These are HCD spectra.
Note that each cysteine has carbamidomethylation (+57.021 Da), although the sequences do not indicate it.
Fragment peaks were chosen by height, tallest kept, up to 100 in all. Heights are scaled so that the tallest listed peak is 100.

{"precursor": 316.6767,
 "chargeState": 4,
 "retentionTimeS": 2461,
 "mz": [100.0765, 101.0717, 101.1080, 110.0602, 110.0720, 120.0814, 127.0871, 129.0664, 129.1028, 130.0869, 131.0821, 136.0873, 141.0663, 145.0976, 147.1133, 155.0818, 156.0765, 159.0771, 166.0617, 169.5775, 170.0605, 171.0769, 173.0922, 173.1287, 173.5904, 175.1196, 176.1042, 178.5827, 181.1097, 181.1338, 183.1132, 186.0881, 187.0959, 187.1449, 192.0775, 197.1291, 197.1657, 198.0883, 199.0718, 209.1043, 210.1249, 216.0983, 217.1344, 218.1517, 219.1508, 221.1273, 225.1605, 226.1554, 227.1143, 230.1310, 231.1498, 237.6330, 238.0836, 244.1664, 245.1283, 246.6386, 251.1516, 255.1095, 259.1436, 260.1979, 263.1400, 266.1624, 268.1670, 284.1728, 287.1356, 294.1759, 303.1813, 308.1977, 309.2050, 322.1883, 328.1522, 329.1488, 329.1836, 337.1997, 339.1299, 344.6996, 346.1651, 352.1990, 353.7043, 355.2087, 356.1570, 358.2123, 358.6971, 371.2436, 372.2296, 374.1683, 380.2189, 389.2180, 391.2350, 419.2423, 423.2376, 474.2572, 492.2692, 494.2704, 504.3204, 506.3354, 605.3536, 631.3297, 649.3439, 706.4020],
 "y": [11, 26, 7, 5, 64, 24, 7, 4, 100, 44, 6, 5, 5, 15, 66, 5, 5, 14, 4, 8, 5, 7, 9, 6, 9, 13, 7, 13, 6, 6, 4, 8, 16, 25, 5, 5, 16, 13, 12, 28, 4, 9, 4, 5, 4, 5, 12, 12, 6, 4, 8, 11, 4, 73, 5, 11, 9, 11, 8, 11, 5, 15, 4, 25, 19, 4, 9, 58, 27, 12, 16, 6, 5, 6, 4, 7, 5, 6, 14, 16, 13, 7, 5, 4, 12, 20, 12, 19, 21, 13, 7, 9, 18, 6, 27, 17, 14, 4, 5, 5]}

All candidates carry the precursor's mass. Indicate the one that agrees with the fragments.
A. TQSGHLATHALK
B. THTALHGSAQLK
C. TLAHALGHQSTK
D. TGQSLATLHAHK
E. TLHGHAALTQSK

Answer: D
Tally of matched b and y ions: 3 for A, 2 for B, 3 for C, 12 for D and 2 for E.

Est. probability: 0.99
Peak assignments:
101.0717	imm Q
101.1080	imm K
110.0720	imm H
129.1028	y1-H2O
130.0869	y1-NH3
131.0821	a2
141.0663	b2-H2O
147.1133	y1
159.0771	b2
246.6386	y4^2
259.1436	a3
266.1624	y2-H2O
284.1728	y2
287.1356	b3
303.1813	y5^2
322.1883	LHA internal
329.1836	QSL internal
337.1997	y3-H2O
344.6996	y6-H2O^2
346.1651	HAH internal
352.1990	TLH internal
353.7043	y6^2
355.2087	y3
356.1570	b4-H2O
374.1683	b4
380.2189	y7-H2O^2
423.2376	ATLH internal
474.2572	y4-H2O
492.2692	y4
605.3536	y5
706.4020	y6